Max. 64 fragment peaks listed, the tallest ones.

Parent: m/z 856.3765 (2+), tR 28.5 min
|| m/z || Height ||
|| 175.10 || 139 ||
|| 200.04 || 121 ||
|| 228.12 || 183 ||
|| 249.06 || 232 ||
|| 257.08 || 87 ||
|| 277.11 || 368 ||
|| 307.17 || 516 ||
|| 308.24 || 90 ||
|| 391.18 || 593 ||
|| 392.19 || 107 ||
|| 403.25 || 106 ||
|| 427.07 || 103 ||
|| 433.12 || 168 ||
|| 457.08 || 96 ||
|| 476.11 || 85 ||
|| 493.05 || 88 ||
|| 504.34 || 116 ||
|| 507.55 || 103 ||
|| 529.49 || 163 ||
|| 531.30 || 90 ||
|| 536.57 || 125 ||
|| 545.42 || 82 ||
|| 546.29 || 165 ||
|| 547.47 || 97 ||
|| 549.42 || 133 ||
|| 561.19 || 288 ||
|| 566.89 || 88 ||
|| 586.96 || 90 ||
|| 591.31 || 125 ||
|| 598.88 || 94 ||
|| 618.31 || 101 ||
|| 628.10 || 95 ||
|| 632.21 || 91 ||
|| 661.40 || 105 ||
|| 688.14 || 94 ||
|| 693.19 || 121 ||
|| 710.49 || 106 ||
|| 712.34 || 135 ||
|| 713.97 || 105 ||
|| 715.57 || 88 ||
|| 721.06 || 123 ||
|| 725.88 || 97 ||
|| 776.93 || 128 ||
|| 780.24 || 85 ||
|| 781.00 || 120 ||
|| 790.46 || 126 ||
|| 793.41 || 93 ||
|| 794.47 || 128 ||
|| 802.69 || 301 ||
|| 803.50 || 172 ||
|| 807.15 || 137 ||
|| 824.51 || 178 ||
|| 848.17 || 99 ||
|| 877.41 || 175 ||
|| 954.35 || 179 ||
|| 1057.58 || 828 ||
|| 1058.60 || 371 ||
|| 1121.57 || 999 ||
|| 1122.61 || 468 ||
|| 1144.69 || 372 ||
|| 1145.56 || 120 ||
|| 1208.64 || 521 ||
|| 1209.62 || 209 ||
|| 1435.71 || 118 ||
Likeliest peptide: FENLSPM[Oxidation]SEEEIDR (confident)
Formula: C71H110N18O29S; Theoretical neutral mass: 1710.7407 Da; Bonds covered: 9 of 13; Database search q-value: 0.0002; Protein match: Glycoside hydrolase family 3 domain protein (Ccel_1139, B8HZZ6); Organism: Ruminiclostridium cellulolyticum; Precursor neutral mass: 1710.738 Da; Order taken from the database: F1-E2, P6-M7, I12-D13
Ion assignments: y9 1121.57, b3 391.18, y10 1208.64, y9 13C 1122.61, b2 277.11, y9²⁺ 561.19, a2 249.06, y10 13C 1209.62, y7 877.41, y1 175.10, y6 790.46, b5 591.31, y12 1435.71, b4 504.34, b3 13C 392.19, y3 403.25, y5 661.40

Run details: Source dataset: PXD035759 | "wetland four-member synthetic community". A four-species synthetic wetland community (cellulolytic fermenter, sulfate reducer, hydrogenotrophic and acetoclastic methanogens) was grown on cellulose for 7 days, with or without daily sulfate addition, to study cross-feeding and the response to sulfate intrusion. Sample conditions: organism: Ruminiclostridium cellulolyticum + Desulfovibrio vulgaris + Methanospirillum hungatei + Methanosaeta concilii; strain: H10 + Hildenborough + JF-1 + GP6; material: cells (quad-culture cell pellet); medium: modified VM medium with 10 g/L cellulose. For digestion, trypsin was used. Instrument = LTQ Orbitrap Elite; fragmentation = HCD. Low-resolution MS/MS; allow 0.5 m/z on fragment masses.